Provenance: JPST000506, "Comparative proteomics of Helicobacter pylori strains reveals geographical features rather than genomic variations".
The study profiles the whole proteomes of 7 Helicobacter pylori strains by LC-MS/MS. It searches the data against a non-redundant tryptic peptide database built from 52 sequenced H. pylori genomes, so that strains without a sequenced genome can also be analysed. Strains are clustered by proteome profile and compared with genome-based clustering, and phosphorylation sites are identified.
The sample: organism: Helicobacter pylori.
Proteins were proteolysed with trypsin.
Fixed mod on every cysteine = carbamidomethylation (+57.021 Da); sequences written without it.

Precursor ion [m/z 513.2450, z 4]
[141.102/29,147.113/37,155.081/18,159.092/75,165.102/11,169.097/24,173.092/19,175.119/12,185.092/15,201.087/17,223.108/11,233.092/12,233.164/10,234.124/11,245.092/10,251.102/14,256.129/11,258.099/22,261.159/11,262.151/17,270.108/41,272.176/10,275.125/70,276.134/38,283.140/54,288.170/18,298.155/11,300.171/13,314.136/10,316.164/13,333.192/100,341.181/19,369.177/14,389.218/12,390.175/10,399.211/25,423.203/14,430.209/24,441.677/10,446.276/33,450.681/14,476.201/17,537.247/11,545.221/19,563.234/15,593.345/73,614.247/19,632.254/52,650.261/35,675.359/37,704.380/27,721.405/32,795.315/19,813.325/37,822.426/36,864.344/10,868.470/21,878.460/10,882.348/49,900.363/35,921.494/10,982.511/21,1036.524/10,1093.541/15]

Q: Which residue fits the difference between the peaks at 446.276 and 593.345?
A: The match is phenylalanine (F): gap 147.069, residue mass 147.068.

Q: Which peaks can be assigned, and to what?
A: y1+ +K at 147.113, y2+ +W at 333.192, y3+ +L at 446.276, y4+ +F at 593.345, y5+ +Q at 721.405, y6+ +F at 868.470, y7+ +N at 982.511, b2+ +HH at 275.125, b4+ +SN at 476.201, b5+ +S at 563.234, b6+ +S at 650.261, b7+ +Y at 813.325, b8+ +S at 900.363, b8++ at 450.681, y2-NH3+ at 316.164, y5-NH3+ at 704.380, y8-NH3+ at 1036.524, b5-H2O+ at 545.221, b6-H2O+ at 632.254, b7-H2O+ at 795.315, b8-H2O+ at 882.348, b8-H2O++ at 441.677, int. PA-CO at 141.102, int. PA at 169.097, int. SP at 185.092, int. SY-CO at 223.108, int. SY-H2O at 233.092, int. FL-CO at 233.164, int. SY at 251.102, int. SPA at 256.129, int. FL at 261.159, int. LW-CO at 272.176, int. FQ at 276.134, int. PAN at 283.140, int. LW at 300.171, int. QFL at 389.218, int. NFQ at 390.175, int. FQF at 423.203, int. PANF at 430.209, int. NFQF at 537.247, imm(W) at 159.092

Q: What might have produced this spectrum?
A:
#1 HHSNSSYSPANFQFLWK - confident

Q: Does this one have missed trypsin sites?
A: There are none.

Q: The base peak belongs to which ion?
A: m/z 333.192, ion y2+, the last 2 residues (WK), charge 1+.